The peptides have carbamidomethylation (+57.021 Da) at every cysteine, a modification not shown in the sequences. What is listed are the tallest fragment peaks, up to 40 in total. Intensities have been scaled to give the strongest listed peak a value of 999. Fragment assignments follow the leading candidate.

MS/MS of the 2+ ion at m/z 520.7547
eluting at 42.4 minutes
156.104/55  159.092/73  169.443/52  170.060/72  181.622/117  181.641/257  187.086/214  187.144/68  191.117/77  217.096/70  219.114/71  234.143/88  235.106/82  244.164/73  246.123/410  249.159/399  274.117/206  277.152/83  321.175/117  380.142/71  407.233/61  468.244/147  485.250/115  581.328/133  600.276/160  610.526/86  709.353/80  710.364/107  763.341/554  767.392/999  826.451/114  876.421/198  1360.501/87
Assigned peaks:
  159.092 W immonium
  217.096 int. FS-H2O
  234.143 y2
  235.106 int. FS
  246.123 a2
  274.117 b2
  321.175 y3
  468.244 y4
  581.328 y5
  710.364 y6
  767.392 y7
Possible peptides:
1) SWGELFSSK (very strong)
Formula: C48H69N11O15; Calculated mass: 1039.4975 Da; Precursor mass error: -2.5 ppm; Backbone bonds with an ion: 6 of 8; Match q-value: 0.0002; Cleavage: one end was not made by the enzyme

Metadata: Taxonomy: Saccharomyces cerevisiae. Recorded for this sample: strain: BY4741; material: isolated vacuoles; genotype: wild type; time: stationary phase. For digestion, trypsin was used. Which instrument and fragmentation? Orbitrap Eclipse and HCD.